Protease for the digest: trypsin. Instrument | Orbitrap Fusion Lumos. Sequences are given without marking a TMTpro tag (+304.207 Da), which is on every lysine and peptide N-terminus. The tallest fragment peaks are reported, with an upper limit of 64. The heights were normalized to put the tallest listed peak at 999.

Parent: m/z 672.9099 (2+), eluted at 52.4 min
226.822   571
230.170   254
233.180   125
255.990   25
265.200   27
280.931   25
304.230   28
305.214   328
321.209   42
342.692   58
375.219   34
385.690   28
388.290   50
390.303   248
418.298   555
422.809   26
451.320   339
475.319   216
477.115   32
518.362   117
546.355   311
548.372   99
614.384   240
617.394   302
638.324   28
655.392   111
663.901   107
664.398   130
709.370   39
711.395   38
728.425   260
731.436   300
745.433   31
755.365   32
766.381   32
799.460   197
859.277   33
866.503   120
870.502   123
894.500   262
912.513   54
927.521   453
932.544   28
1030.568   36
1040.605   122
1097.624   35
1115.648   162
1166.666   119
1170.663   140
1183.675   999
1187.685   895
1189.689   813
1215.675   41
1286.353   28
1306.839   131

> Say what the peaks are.
451.320 (y1) | 614.384 (y2) | 728.425 (y3) | 799.460 (y4) | 870.502 (y5) | 927.521 (y6) | 418.298 (b1) | 475.319 (b2) | 546.355 (b3) | 617.394 (b4) | 731.436 (b5) | 894.500 (b6) | 711.395 (y3-NH3) | 390.303 (a1) | 518.362 (a3) | 866.503 (a6) | 663.901 (p-H2O^2+) | 664.398 (p-NH3^2+) | 305.214 (intact tag)

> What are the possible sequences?
1) LGAANYK (0.99)